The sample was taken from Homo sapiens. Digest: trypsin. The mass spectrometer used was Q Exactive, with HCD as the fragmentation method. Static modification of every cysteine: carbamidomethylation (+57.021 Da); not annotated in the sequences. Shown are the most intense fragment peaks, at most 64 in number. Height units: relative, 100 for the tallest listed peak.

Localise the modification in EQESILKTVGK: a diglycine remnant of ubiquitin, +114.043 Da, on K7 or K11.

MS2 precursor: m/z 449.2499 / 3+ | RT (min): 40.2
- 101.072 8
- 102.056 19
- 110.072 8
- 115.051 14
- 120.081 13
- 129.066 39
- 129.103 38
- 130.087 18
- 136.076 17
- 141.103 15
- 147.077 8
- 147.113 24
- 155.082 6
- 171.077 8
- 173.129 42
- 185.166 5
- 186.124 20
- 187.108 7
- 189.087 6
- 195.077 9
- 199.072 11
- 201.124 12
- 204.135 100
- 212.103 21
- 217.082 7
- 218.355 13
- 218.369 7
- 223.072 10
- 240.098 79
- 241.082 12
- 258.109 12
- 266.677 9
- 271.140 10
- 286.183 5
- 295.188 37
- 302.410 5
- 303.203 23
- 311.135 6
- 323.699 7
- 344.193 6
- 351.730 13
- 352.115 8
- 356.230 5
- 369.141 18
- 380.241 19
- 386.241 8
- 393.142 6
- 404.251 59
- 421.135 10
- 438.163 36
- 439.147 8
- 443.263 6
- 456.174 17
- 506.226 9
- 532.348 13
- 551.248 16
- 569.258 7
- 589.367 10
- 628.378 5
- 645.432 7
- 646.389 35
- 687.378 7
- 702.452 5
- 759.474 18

There is a fit between y1+ at 147.113, y2+ at 204.135 and y4+ at 404.251 and K7, and none between y1+ at 147.113, y2+ at 204.135 and y4+ at 404.251 and K11. The modification is assigned to K7: EQESILK[GG]TVGK.

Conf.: secure, 99%
Annotation: 147.113 (y1+) | 204.135 (y2+) | 303.203 (y3+) | 404.251 (y4+) | 646.389 (y5+) | 323.699 (y5++) | 759.474 (y6+) | 380.241 (y6++) | 258.109 (b2+) | 129.103 (y1-H2O+) | 130.087 (y1-NH3+) | 186.124 (y2-H2O+) | 187.108 (y2-NH3+) | 386.241 (y4-H2O+) | 628.378 (y5-H2O+) | 240.098 (b2-H2O+) | 241.082 (b2-NH3+) | 369.141 (b3-H2O+) | 456.174 (b4-H2O+) | 569.258 (b5-H2O+) | 102.056 (a1+) | 173.129 (internal SI-CO) | 189.087 (internal ES-CO) | 199.072 (internal ES-H2O) | 201.124 (internal SI) | 217.082 (internal ES) | 344.193 (internal K[GG]T) | 356.230 (internal LK[GG]) | 443.263 (internal K[GG]TV) | 101.072 (imm. Q)